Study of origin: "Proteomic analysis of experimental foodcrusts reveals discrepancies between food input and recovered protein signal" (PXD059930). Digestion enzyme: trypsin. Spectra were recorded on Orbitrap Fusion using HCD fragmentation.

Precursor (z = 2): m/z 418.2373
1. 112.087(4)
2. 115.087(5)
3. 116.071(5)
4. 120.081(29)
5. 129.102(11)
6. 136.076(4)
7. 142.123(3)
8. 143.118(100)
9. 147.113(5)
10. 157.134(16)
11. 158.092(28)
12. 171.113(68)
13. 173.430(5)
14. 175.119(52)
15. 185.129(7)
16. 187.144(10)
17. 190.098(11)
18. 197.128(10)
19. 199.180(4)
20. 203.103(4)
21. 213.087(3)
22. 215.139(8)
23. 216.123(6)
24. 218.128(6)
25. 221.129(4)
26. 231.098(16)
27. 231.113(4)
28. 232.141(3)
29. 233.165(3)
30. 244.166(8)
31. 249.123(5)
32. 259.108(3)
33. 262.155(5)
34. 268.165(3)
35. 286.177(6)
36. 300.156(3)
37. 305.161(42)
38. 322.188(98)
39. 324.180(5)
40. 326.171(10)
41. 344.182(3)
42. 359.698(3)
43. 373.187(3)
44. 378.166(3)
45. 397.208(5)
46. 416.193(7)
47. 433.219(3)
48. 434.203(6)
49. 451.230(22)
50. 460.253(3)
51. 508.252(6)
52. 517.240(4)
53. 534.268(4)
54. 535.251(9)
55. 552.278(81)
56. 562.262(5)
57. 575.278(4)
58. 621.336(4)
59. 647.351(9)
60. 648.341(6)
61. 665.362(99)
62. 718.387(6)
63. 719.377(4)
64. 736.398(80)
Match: VALTEFR
Chance of being right: 99%
PTMs: none; Precursor error: +0.1 ppm; Protein match: PCI domain-containing protein (BVRB_5g125850, A0A0J8B9E3); Residues: 36-42; Residues whose order the peaks leave open: none
Ion assignments: 175.119 y1 | 322.188 y2 | 451.230 y3 | 552.278 y4 | 665.362 y5 | 736.398 y6 | 171.113 b2 | 158.092 y1-NH3 | 305.161 y2-NH3 | 433.219 y3-H2O | 434.203 y3-NH3 | 534.268 y4-H2O | 535.251 y4-NH3 | 647.351 y5-H2O | 648.341 y5-NH3 | 324.180 y5-H2O(2+) | 718.387 y6-H2O | 719.377 y6-NH3 | 359.698 y6-H2O(2+) | 143.118 a2 | 157.134 int AL-CO | 185.129 int AL | 187.144 int LT-CO | 197.128 int LT-H2O | 203.103 int TE-CO | 213.087 int TE-H2O | 215.139 int LT | 231.098 int TE | 268.165 int ALT-H2O | 286.177 int ALT | 326.171 int LTE-H2O | 344.182 int LTE | 378.166 int TEF | 112.087 immonium R-NH3 | 120.081 immonium F